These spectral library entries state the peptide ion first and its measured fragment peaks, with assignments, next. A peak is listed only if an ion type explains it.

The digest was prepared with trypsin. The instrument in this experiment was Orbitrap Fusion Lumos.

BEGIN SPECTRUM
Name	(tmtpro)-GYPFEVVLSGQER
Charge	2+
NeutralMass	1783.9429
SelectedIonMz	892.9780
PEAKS
1260.659 = 100 = y11
525.298 = 54 = b2
497.301 = 50 = a2
362.236 = 48 = b1
175.119 = 36 = y1
305.214 = 35 = tag ion
898.459 = 28 = b5
1096.592 = 22 = b7
1423.711 = 22 = y12
689.356 = 22 = y6
997.518 = 21 = b6
887.494 = 20 = y8
788.424 = 18 = y7
884.466 = 17 = precursor-17^2+
1016.536 = 15 = y9
374.169 = 10 = int(PFE)
END SPECTRUM
Conf.: 99%

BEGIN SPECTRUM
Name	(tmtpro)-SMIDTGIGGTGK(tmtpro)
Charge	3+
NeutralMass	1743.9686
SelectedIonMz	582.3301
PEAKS
909.469 = 100 = b6
508.342 = 87 = y2
451.320 = 76 = y1
723.431 = 75 = y5
523.287 = 60 = b2
751.398 = 43 = b4
636.371 = 38 = b3
324.704 = 25 = y4-18^2+
705.422 = 25 = y5-18
353.214 = 23 = y5-18^2+
392.247 = 22 = b1
666.406 = 21 = y4
852.444 = 20 = b5
305.214 = 19 = tag ion
609.390 = 16 = y3
891.463 = 13 = b6-18
1022.559 = 10 = b7
END SPECTRUM
Conf.: 99%